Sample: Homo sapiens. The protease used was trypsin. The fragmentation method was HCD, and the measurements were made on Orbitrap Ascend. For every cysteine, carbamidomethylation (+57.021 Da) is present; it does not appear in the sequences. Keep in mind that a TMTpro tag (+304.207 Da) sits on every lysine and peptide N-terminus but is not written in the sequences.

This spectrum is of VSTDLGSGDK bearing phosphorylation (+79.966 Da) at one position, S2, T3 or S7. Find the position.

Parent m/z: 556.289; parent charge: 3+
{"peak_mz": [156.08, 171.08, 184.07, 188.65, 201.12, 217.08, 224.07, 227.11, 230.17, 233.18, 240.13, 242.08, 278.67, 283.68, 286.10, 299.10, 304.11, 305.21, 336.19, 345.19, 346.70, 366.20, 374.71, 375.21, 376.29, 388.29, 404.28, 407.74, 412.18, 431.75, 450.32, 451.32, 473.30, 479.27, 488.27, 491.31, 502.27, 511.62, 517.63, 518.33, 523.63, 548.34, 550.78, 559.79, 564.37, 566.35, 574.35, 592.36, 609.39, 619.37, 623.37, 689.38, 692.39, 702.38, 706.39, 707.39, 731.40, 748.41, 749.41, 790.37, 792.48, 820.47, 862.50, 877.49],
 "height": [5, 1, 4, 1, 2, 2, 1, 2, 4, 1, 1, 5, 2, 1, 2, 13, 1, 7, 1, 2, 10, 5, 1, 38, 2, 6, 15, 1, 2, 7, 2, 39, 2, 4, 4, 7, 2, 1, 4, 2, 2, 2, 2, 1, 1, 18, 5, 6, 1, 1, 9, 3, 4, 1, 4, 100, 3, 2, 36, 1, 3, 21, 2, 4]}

Position of the modification: S7. Written out: VSTDLGS(ph)GDK. b3 at 592.36, b4 at 707.39 and b5 at 820.47: consistent with S7, not with T3. The site that agrees with b2 at 491.31, b4 at 707.39 and b5 at 820.47 is S7 and not S2.

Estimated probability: 0.99
Ion assignments: 451.32 -> y1, 566.35 -> y2, 283.68 -> y2++, 623.37 -> y3, 790.37 -> y4, 404.28 -> b1, 491.31 -> b2, 592.36 -> b3, 707.39 -> b4, 820.47 -> b5, 877.49 -> b6, 548.34 -> y2-H2O, 692.39 -> y4-H3PO4, 346.70 -> y4-H3PO4++, 749.41 -> y5-H3PO4, 375.21 -> y5-H3PO4++, 862.50 -> y6-H3PO4, 431.75 -> y6-H3PO4++, 473.30 -> b2-H2O, 574.35 -> b3-H2O, 689.38 -> b4-H2O, 376.29 -> a1, 564.37 -> a3, 792.48 -> a5, 523.63 -> precursor-H3PO4+++, 217.08 -> internal TD, 286.10 -> internal STD-H2O, 304.11 -> internal STD, 305.21 -> cleaved tag